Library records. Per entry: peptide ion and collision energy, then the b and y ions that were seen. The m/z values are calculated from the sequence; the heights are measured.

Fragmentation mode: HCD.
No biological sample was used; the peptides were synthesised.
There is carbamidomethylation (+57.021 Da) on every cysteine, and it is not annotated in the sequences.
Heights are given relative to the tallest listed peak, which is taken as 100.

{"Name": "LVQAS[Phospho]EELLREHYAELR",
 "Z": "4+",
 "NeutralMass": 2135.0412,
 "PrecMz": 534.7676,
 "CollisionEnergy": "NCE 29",
 "peaks": [[175.119, 19, "y1"], [213.160, 100, "b2"], [288.203, 71, "y2"], [326.177, 10, "y5^2"], [341.218, 35, "b3"], [394.706, 10, "y6^2"], [417.246, 18, "y3"], [433.910, 11, "y10^3"], [459.227, 5, "y7^2"], [476.925, 15, "y11^3"], [488.283, 48, "y4"], [519.939, 9, "y12^3"], [537.278, 24, "y8^2"], [575.605, 14, "y13^3"], [593.820, 46, "y9^2"], [610.308, 21, "b10^2"], [641.970, 16, "y15^3"], [650.362, 65, "y10^2"], [651.346, 70, "y5"], [674.993, 38, "y16^3"], [714.883, 50, "y11^2"], [779.405, 33, "y12^2"], [862.904, 17, "y13^2"], [898.422, 9, "y14^2"]]}

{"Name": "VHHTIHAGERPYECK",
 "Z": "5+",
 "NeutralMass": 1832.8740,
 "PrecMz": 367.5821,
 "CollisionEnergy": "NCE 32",
 "peaks": [[147.113, 43, "y1"], [187.600, 7, "b3^2"], [237.135, 50, "b2"], [242.466, 8, "b6^3"], [307.143, 94, "y2"], [348.655, 8, "y5^2"], [363.196, 15, "b6^2"], [374.194, 20, "b3"], [380.200, 23, "b10^3"], [398.714, 2, "b7^2"], [412.551, 2, "b11^3"], [416.193, 55, "y10^3"], [426.705, 8, "y6^2"], [427.225, 29, "b8^2"], [436.186, 12, "y3"], [453.887, 2, "y11^3"], [466.906, 3, "b12^3"], [475.241, 11, "b4"], [487.570, 4, "y12^3"], [491.227, 14, "y7^2"], [519.737, 80, "y8^2"], [533.256, 11, "y13^3"], [555.256, 100, "y9^2"], [588.325, 7, "b5"], [599.249, 11, "y4"], [623.785, 45, "y10^2"], [680.327, 8, "y11^2"], [696.302, 30, "y5"], [730.851, 4, "y12^2"], [852.403, 3, "y6"], [1038.467, 24, "y8"], [1109.504, 25, "y9"]]}

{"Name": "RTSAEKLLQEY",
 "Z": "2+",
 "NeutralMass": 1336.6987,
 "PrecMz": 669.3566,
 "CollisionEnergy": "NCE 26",
 "peaks": [[182.081, 18, "y1"], [258.156, 2, "b2"], [311.124, 8, "y2"], [345.188, 2, "b3"], [393.727, 9, "b7^2"], [416.225, 6, "b4"], [439.182, 22, "y3"], [450.269, 11, "b8^2"], [514.298, 34, "b9^2"], [545.268, 25, "b5"], [552.266, 11, "y4"], [578.820, 100, "b10^2"], [665.350, 4, "y5"], [673.363, 27, "b6"], [786.447, 37, "b7"], [793.445, 5, "y6"], [899.531, 56, "b8"], [1027.589, 16, "b9"], [1181.605, 2, "y10"]]}

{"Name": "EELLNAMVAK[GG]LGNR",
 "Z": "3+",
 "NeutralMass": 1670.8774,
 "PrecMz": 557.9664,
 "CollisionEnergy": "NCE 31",
 "peaks": [[175.119, 8, "y1"], [259.092, 23, "b2"], [289.162, 9, "y2"], [346.183, 74, "y3"], [351.206, 19, "y5^2"], [372.177, 10, "b3"], [386.725, 28, "y6^2"], [436.259, 19, "y7^2"], [459.267, 73, "y4"], [485.261, 2, "b4"], [501.779, 13, "y8^2"], [537.298, 22, "y9^2"], [594.319, 29, "y10^2"], [599.304, 2, "b5"], [650.861, 20, "y11^2"], [670.341, 12, "b6"], [701.405, 42, "y5"], [707.403, 8, "y12^2"], [772.442, 100, "y6"], [801.381, 3, "b7"], [871.511, 59, "y7"], [900.450, 1, "b8"], [1002.551, 25, "y8"], [1073.588, 10, "y9"], [1187.631, 5, "y10"]]}

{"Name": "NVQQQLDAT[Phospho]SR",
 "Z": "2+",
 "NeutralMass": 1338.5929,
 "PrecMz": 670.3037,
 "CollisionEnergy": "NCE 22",
 "peaks": [[175.119, 7, "y1"], [214.119, 41, "b2"], [262.151, 20, "y2"], [342.177, 39, "b3"], [435.689, 3, "y7^2"], [443.165, 18, "y3"], [470.236, 22, "b4"], [499.719, 2, "y8^2"], [514.202, 17, "y4"], [563.748, 100, "y9^2"], [598.294, 25, "b5"], [613.282, 24, "y10^2"], [629.229, 51, "y5"], [711.378, 25, "b6"], [742.313, 52, "y6"], [826.405, 11, "b7"], [870.372, 25, "y7"], [897.442, 9, "b8"], [998.430, 39, "y8"], [1126.489, 28, "y9"]]}

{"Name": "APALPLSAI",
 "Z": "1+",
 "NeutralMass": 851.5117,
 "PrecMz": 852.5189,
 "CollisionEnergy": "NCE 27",
 "peaks": [[169.097, 4, "b2"], [240.134, 16, "b3"], [290.171, 5, "y3"], [353.218, 21, "b4"], [403.255, 1, "y4"], [450.271, 6, "b5"], [500.308, 100, "y5"], [563.355, 13, "b6"], [613.392, 10, "y6"], [650.387, 11, "b7"], [721.424, 14, "b8"], [781.482, 2, "y8"]]}

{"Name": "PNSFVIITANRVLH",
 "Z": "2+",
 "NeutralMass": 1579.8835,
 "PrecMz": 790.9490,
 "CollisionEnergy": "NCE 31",
 "peaks": [[156.077, 100, "y1"], [212.103, 29, "b2"], [269.161, 10, "y2"], [299.135, 35, "b3"], [368.229, 4, "y3"], [446.203, 29, "b4"], [524.330, 2, "y4"], [545.272, 32, "b5"], [607.338, 4, "b11^2"], [638.373, 7, "y5"], [656.872, 3, "b12^2"], [658.356, 20, "b6"], [685.401, 11, "y12^2"], [709.410, 17, "y6"], [713.414, 3, "b13^2"], [742.423, 6, "y13^2"], [771.440, 4, "b7"], [810.458, 53, "y7"], [923.542, 62, "y8"], [1036.626, 74, "y9"], [1135.695, 26, "y10"], [1213.669, 4, "b11"], [1282.763, 9, "y11"], [1312.737, 5, "b12"], [1369.795, 14, "y12"], [1425.821, 17, "b13"]]}

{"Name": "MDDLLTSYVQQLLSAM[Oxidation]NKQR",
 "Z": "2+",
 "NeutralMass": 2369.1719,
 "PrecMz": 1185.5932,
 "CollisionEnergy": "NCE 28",
 "peaks": [[175.119, 32, "y1"], [303.178, 16, "y2"], [362.102, 26, "b3"], [431.272, 5, "y3"], [475.186, 32, "b4"], [545.315, 16, "y4"], [588.270, 26, "b5"], [689.317, 21, "b6"], [692.351, 26, "y5"], [763.388, 32, "y6"], [776.349, 16, "b7"], [797.922, 5, "y13^2"], [841.438, 26, "y14^2"], [850.420, 100, "y7"], [891.962, 42, "y15^2"], [939.413, 21, "b8"], [948.504, 26, "y16^2"], [963.504, 63, "y8"], [1005.046, 53, "y17^2"], [1038.481, 26, "b9"], [1062.560, 47, "y18^2"], [1076.588, 42, "y9"], [1166.540, 5, "b10"], [1204.647, 42, "y10"], [1294.598, 5, "b11"], [1332.705, 68, "y11"], [1407.682, 16, "b12"], [1431.774, 32, "y12"], [1594.837, 11, "y13"], [1681.869, 11, "y14"]]}

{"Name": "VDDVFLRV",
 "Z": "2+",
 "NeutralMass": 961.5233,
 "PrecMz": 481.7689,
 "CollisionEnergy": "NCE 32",
 "peaks": [[118.086, 4, "y1"], [215.103, 32, "b2"], [274.187, 9, "y2"], [330.130, 40, "b3"], [387.271, 13, "y3"], [534.340, 86, "y4"], [633.408, 47, "y5"], [748.435, 92, "y6"], [845.452, 7, "b7"], [863.462, 100, "y7"]]}